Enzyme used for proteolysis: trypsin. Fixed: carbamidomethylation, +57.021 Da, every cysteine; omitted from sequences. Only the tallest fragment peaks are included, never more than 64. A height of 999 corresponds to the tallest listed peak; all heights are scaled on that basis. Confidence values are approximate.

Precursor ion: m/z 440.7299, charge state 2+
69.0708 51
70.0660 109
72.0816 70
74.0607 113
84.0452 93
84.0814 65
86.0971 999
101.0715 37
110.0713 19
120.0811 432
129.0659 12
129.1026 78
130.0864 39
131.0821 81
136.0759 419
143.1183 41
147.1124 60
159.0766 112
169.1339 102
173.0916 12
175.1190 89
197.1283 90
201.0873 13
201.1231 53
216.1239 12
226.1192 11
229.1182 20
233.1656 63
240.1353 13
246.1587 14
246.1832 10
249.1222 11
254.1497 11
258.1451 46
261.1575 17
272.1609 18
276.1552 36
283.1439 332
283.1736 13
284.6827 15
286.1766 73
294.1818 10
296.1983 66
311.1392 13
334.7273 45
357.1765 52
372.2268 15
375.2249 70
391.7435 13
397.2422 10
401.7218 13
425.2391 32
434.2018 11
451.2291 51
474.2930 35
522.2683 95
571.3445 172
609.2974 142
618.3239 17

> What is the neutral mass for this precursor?
879.445 Da [(m/z − 1.00728) × 2].

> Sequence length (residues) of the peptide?
Residue count: 8.

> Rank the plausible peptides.
TGISAFER 0.98

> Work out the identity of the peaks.
a1 (74.0607), imm(E-H2O) (84.0452), imm(L/I) (86.0971), imm(F) (120.0811), a2 (131.0821), b2 (159.0766), y1 (175.1190), internal IS (201.1231), internal GIS-H2O (240.1353), b3-H2O (254.1497), internal GIS (258.1451), b3 (272.1609), y3-NH3 (434.2018), y3 (451.2291), y4 (522.2683), y5 (609.2974)

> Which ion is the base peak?
m/z 86.0971 is labelled imm(L/I), which refers to the immonium ion of leucine or isoleucine.

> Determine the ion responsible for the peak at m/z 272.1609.
The m/z 272.1609 peak is b3, meaning the first 3 residues (TGI), charge 1+.

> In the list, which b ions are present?
b2 and b3.